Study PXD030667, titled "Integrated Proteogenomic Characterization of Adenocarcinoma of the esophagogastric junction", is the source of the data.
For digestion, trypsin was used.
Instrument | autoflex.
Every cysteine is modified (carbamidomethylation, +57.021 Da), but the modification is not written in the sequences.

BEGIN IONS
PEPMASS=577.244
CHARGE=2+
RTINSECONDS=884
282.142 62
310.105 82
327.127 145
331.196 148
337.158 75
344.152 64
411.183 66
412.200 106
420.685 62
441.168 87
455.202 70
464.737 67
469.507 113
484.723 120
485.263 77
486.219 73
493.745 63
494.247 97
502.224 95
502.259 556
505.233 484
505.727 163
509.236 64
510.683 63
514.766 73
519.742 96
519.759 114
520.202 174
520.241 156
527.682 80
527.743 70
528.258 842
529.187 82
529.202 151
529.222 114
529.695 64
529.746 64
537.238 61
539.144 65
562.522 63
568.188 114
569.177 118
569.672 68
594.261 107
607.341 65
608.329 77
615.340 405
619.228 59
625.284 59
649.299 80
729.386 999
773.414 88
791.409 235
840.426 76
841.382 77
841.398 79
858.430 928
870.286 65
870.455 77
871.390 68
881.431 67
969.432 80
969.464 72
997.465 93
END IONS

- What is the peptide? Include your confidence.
  S(ph)QENLGNPSK [very strong]

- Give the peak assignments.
  331.196 → y3
502.259 → y5
615.340 → y6
729.386 → y7
858.430 → y8
493.745 → y9^2+
539.144 → b4
840.426 → y8-H2O
841.398 → y8-NH3
969.464 → y9-NH3
327.127 → b3-H3PO4
441.168 → b4-H3PO4
528.258 → parent-H3PO4^2+

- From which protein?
  Protein FAM234A (FAM234A, Q9H0X4), residues 21 to 30.

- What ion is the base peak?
  mz=729.386; ion=y7; description=the last 7 residues (NLGNPSK), charge 1+

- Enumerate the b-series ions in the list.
  b4.

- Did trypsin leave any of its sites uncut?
  None.